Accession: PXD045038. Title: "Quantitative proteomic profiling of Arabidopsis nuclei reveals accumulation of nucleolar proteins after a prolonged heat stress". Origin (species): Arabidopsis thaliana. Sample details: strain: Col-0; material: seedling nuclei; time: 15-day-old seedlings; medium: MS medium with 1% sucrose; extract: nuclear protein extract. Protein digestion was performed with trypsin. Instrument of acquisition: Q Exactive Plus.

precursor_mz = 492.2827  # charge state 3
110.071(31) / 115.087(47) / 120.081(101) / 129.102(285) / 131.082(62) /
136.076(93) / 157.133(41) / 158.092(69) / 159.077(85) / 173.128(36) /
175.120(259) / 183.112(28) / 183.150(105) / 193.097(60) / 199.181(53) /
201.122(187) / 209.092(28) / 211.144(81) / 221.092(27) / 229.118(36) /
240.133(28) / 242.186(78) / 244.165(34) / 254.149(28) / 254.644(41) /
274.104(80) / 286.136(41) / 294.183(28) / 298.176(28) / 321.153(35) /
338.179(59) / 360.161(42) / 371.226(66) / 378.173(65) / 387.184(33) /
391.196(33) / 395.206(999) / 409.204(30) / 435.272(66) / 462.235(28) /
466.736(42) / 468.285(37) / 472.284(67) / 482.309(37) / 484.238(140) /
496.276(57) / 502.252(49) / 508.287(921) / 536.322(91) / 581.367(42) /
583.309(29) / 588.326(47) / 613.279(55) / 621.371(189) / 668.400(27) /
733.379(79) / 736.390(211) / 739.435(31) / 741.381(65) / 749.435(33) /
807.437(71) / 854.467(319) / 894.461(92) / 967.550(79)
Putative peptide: IKEPLSADILGYR
Assignment confidence: 98%
Modified residues: none
Elemental formula: C67H111N17O20
Explained intensity: 74%
Bond coverage: 11 of 12
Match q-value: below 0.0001
Order not fixed by the main ion series: I1-K2
Peaks accounted for:
m/z 131.082: int SA-CO
m/z 136.076: imm. Y
m/z 158.092: y1-NH3
m/z 159.077: int SA
m/z 173.128: int LS-CO
m/z 175.120: y1
m/z 183.112: int LS-H2O
m/z 183.150: int PL-CO
m/z 193.097: int GY-CO
m/z 201.122: int LS
m/z 211.144: int PL
m/z 221.092: int GY
m/z 229.118: int DI
m/z 242.186: b2
m/z 254.644: y4^2
m/z 274.104: int SAD
m/z 298.176: int PLS
m/z 321.153: y2-NH3
m/z 338.179: y2
m/z 371.226: b3
m/z 378.173: y3-NH3
m/z 395.206: y3
m/z 468.285: b4
m/z 484.238: int PLSAD
m/z 508.287: y4
m/z 581.367: b5
m/z 621.371: y5
m/z 668.400: b6
m/z 736.390: y6
m/z 739.435: b7
m/z 807.437: y7
m/z 854.467: b8
m/z 894.461: y8
m/z 967.550: b9